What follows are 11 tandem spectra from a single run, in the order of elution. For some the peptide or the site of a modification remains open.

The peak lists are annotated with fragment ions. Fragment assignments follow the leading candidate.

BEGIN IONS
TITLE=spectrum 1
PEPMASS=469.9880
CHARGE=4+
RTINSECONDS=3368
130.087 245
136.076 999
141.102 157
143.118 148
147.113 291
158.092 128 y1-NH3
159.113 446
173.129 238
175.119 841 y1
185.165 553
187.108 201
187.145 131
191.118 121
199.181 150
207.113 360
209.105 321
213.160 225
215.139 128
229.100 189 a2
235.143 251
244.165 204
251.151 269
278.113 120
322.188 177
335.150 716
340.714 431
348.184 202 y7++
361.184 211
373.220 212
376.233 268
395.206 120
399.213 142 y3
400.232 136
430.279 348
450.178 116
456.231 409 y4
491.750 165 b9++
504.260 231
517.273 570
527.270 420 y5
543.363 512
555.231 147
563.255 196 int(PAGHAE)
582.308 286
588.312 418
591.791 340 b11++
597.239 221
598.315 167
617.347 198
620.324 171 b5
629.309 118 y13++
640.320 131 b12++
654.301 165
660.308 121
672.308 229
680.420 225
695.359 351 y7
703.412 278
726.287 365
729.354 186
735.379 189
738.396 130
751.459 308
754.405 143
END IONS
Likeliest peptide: C[+39.9949]LLLHPAGHAEPAAGSHR (35%)
Neutral mass: 1875.923 Da

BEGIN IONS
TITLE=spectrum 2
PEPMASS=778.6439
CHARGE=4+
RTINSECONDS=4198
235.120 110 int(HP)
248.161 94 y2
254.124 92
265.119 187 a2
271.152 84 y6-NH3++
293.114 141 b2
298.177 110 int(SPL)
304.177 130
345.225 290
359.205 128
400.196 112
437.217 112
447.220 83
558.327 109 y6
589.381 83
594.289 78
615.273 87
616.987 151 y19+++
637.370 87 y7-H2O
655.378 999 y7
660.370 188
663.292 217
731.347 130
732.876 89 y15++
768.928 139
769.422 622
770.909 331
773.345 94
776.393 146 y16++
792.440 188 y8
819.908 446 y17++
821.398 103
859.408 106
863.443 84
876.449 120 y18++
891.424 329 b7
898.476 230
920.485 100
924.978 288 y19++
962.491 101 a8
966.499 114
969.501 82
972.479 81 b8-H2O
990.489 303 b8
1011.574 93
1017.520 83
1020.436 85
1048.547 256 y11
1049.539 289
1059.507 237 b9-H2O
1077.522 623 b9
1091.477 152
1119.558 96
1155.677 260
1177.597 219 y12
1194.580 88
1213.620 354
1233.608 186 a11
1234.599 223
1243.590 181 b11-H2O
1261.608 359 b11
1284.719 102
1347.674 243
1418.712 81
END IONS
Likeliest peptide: YEALREEVSPSPLSSSTVEGAQHPPAAATK picked at isotope +2 (99%)
PTMs: none | Backbone bonds with an ion: 15 of 29 | Neutral mass: 3110.546 Da (M+2 peak) | Residues whose order the peaks leave open: Y1-E2, A3-E7, P10-S11, S16-V18, G20-Q22, P25-A28, T29-K30

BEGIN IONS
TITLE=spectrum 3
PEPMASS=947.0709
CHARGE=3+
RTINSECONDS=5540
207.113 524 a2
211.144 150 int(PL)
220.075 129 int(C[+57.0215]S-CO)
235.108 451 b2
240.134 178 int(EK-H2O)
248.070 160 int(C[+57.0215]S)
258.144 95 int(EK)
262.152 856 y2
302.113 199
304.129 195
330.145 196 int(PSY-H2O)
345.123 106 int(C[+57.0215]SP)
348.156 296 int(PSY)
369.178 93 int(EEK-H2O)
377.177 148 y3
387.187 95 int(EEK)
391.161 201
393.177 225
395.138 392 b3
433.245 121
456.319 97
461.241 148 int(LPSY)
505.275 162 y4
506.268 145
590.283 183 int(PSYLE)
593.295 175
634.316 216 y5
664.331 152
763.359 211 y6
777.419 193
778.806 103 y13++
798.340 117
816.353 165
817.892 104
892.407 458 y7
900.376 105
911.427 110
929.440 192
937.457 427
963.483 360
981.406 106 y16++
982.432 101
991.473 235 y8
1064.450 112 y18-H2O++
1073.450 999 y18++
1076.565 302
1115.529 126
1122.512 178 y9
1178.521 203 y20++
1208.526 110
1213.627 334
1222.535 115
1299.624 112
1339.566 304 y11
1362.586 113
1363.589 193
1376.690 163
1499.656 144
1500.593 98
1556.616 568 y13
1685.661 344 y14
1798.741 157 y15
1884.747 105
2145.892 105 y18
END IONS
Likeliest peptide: YAC[+57.0215]SPLPSYLEGC[+57.0215]GC[+57.0215]MVEEEKDSR picked at isotope +2 (99%)
PTMs: carbamidomethylation on C3, carbamidomethylation on C13 and carbamidomethylation on C15 | Backbone bonds with an ion: 17 of 23 | Neutral mass: 2838.191 Da (M+2 peak) | Residues whose order the peaks leave open: Y1-A2, P5-L6, P7-S8, G12-C13, G14-C15, S23-R24

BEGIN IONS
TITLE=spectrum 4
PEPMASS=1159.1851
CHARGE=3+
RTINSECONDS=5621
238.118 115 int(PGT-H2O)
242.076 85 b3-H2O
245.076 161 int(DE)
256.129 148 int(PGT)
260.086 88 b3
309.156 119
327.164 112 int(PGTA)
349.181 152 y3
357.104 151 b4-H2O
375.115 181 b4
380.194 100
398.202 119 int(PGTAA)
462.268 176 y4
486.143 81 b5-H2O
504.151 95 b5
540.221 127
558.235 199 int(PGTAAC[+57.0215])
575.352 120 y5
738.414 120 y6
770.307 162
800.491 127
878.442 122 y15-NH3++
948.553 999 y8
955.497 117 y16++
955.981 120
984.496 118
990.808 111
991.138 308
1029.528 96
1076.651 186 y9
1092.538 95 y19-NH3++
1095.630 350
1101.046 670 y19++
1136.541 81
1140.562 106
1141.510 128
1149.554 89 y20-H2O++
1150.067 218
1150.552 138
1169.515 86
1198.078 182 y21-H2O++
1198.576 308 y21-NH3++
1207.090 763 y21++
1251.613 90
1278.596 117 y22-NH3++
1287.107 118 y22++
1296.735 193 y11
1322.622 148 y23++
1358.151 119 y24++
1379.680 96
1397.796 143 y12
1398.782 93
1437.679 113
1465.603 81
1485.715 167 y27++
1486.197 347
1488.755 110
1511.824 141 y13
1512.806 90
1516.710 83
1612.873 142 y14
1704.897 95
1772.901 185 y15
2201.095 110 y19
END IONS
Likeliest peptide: DGSDEPGTAAC[+57.0215]PN[+0.9840]GSFHC[+57.0215]TNTGYKPLYILSSR picked at isotope +2 (90%)
PTMs: carbamidomethylation on C11, deamidation on N13 and carbamidomethylation on C18 | Backbone bonds with an ion: 20 of 31 | Neutral mass: 3474.533 Da (M+2 peak) | Residues whose order the peaks leave open: D1-S3, P6-T8, P12-N13, G14-F16, G22-Y23, P25-L26, S30-R32

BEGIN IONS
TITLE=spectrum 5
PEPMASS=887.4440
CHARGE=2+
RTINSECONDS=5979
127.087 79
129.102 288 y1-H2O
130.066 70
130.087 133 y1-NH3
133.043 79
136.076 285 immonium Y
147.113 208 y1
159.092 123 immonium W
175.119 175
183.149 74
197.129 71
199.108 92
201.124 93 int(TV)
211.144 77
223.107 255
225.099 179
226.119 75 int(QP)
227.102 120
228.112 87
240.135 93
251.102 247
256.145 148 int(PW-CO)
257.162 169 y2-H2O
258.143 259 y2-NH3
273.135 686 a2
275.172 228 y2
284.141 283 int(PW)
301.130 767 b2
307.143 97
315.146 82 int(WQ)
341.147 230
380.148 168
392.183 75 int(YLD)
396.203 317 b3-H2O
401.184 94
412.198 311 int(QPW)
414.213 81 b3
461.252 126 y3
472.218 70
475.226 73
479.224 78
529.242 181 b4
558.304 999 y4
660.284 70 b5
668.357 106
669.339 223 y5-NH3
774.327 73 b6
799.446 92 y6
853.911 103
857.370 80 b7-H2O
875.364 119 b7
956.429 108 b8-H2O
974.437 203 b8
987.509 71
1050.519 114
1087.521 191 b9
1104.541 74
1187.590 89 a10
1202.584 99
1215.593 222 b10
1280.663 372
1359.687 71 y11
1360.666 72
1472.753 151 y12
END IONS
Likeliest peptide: HYLDMNTVLQPWQK picked at isotope +1 (99%)
PTMs: none | Backbone bonds with an ion: 12 of 13 | Neutral mass: 1772.873 Da (M+1 peak) | Residues whose order the peaks leave open: H1-Y2

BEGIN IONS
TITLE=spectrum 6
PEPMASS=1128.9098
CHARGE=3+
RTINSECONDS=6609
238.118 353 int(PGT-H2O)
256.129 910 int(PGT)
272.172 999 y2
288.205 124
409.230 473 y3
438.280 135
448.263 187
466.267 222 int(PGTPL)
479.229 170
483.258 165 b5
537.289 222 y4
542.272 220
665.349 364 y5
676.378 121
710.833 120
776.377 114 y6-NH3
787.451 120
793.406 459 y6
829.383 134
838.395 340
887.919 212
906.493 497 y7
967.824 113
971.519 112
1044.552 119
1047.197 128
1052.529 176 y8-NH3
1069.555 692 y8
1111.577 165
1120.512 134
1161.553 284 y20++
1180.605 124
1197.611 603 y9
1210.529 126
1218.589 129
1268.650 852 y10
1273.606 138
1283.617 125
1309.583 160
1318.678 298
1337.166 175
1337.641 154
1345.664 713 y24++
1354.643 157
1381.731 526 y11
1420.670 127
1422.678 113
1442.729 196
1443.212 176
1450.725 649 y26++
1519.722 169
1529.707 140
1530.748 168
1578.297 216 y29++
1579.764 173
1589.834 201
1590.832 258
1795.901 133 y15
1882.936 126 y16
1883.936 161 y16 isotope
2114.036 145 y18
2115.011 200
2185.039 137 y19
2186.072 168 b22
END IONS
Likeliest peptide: LNPGTPLPSALHAC[+57.0215]ASGEEVLAQYLQQQHPR picked at isotope +2 (99%)
PTMs: carbamidomethylation on C14 | Backbone bonds with an ion: 18 of 30 | Neutral mass: 3383.708 Da (M+2 peak) | Residues whose order the peaks leave open: L1-N2, P3-T5, P6-L7, P8-L11, C14-A15, G17-V20, P30-R31

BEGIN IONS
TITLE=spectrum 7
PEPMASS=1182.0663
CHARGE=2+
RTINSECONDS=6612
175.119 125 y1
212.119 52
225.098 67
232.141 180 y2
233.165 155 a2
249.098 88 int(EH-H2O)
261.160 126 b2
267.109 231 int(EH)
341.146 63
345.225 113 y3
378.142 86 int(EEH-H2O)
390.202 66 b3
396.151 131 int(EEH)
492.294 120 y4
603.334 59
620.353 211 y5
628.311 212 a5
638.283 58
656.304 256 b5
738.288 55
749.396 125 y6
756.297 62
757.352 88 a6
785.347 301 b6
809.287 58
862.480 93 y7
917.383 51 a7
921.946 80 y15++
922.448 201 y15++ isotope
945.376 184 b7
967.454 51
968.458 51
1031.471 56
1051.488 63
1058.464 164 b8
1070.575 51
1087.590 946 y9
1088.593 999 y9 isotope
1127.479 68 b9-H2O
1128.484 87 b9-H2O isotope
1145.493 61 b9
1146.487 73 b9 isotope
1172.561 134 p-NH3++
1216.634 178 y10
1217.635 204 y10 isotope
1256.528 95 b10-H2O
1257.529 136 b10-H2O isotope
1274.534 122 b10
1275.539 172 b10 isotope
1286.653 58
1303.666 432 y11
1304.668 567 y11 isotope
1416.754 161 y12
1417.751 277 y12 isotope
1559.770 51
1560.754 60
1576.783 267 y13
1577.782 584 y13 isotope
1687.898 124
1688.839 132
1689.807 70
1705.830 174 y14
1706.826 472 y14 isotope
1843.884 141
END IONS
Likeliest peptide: FLEEHEC[+57.0215]LSEPQLEQFLGR picked at isotope +2 (99%)
PTMs: carbamidomethylation on C7 | Backbone bonds with an ion: 16 of 18 | Neutral mass: 2362.118 Da (M+2 peak) | Residues whose order the peaks leave open: F1-L2, P11-Q12

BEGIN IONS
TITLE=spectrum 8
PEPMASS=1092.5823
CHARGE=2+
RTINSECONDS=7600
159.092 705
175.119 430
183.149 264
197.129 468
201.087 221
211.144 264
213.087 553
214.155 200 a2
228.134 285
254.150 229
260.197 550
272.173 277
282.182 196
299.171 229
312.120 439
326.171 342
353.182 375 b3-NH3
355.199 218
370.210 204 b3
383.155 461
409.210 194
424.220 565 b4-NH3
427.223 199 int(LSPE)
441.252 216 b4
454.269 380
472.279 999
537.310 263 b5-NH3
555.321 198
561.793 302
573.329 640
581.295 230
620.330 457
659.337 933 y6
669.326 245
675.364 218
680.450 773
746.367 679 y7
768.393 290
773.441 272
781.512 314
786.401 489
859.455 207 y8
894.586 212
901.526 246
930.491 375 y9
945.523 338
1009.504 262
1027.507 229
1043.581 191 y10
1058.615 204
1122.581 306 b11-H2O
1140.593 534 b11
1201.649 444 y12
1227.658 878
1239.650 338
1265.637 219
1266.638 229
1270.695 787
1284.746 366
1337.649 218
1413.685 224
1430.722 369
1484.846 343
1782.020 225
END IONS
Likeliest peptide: QIQALEDALSALALSPEQGTK picked at isotope +1 (90%)
PTMs: none | Backbone bonds with an ion: 8 of 20 | Neutral mass: 2183.150 Da (M+1 peak) | Residues whose order the peaks leave open: Q1-Q3, L5-L9, S10-A11, P16-K21

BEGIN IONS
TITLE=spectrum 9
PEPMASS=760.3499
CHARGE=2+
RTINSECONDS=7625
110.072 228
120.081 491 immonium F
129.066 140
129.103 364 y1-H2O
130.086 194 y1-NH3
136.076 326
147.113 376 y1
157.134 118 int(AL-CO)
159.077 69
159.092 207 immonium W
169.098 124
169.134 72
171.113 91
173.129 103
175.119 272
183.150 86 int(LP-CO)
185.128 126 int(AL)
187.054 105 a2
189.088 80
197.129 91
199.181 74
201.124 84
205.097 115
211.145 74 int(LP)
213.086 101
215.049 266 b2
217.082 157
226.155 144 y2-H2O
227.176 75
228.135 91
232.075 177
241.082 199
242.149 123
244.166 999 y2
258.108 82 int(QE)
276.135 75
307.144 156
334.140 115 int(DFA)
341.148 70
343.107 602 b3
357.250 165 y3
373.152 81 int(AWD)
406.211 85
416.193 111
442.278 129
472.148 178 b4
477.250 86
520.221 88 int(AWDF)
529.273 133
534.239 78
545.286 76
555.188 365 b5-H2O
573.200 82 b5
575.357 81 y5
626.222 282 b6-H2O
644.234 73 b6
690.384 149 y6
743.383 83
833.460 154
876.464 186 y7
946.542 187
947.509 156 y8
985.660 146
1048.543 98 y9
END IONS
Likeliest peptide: C[+39.9949]AQETAWDFALPK (75%)
Neutral mass: 1518.685 Da

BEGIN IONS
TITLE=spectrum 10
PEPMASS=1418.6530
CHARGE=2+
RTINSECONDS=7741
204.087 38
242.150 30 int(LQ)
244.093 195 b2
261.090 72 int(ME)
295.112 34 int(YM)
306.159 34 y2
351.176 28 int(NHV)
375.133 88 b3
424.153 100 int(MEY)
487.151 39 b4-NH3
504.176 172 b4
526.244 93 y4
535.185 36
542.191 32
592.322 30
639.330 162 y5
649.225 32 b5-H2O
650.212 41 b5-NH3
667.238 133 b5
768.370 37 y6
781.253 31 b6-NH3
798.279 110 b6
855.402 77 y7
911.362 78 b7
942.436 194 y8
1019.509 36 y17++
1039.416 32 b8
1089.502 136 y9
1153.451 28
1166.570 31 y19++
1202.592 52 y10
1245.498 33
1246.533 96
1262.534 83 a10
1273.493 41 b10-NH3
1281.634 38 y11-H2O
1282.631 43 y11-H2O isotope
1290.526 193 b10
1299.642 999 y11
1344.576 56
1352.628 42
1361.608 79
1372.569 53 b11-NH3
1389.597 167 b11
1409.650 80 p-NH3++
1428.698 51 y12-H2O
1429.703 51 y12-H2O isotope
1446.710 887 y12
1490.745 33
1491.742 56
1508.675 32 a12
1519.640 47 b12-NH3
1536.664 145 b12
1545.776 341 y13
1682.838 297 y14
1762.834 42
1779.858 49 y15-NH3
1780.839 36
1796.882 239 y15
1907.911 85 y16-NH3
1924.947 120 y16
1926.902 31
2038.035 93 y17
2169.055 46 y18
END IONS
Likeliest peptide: DQMEYMLQNHVFPLFSSELGYMR picked at isotope +1 (99%)
PTMs: none | Backbone bonds with an ion: 19 of 22 | Neutral mass: 2835.291 Da (M+1 peak) | Residues whose order the peaks leave open: D1-Q2, G20-Y21, M22-R23

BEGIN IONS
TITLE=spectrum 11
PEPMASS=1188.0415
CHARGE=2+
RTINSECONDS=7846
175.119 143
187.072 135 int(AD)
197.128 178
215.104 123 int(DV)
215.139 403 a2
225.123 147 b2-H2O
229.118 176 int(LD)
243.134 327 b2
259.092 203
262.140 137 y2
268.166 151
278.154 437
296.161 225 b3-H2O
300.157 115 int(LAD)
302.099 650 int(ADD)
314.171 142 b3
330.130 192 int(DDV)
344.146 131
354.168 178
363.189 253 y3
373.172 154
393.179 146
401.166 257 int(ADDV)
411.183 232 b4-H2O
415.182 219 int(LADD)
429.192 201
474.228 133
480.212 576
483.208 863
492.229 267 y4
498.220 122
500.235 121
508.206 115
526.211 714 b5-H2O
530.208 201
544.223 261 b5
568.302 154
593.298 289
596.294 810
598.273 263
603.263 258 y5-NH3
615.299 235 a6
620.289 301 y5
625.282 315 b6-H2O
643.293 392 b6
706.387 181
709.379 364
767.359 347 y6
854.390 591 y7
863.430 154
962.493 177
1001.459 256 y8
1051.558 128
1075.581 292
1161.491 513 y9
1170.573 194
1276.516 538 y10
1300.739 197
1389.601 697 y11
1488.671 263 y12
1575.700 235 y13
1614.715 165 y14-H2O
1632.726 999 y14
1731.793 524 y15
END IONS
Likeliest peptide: ELADDVVGSVLDC[+57.0215]FSFQETDK picked at isotope +1 (99%)
PTMs: carbamidomethylation on C13 | Backbone bonds with an ion: 17 of 20 | Neutral mass: 2374.068 Da (M+1 peak) | Residues whose order the peaks leave open: E1-L2, D20-K21

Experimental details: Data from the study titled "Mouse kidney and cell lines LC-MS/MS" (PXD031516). Material from Mus musculus was analysed. Sample details: genotype: wild type. The peptides result from digestion with trypsin. How were the ions fragmented? By HCD.